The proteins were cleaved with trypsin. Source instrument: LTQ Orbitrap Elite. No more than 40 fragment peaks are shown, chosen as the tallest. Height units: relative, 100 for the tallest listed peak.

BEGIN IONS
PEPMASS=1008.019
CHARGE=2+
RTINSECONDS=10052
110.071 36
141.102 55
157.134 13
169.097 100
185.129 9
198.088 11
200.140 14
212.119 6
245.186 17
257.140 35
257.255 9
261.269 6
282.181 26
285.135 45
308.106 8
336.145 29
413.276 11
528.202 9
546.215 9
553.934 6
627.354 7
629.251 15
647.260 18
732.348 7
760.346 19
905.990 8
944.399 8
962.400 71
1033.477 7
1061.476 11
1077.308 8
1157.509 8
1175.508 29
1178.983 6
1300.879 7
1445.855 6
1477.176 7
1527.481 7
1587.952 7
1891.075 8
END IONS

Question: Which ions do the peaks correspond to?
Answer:
Imm-H	110.071
internal PA-CO	141.102
internal AL-CO	157.134
internal PA	169.097
internal AL	185.129
y2	245.186
a2	257.140
internal PAL	282.181
b2	285.135
internal FC(cam)	308.106
y4	413.276
b4-H2O	528.202
b4	546.215
b5-H2O	629.251
b5	647.260
a6	732.348
b6	760.346
b8-H2O	944.399
b8	962.400
a9	1033.477
b9	1061.476
b10-H2O	1157.509
b10	1175.508

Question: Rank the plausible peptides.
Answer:
  HFC(cam)TTLSDVNLNTVPALL (prob. 0.99)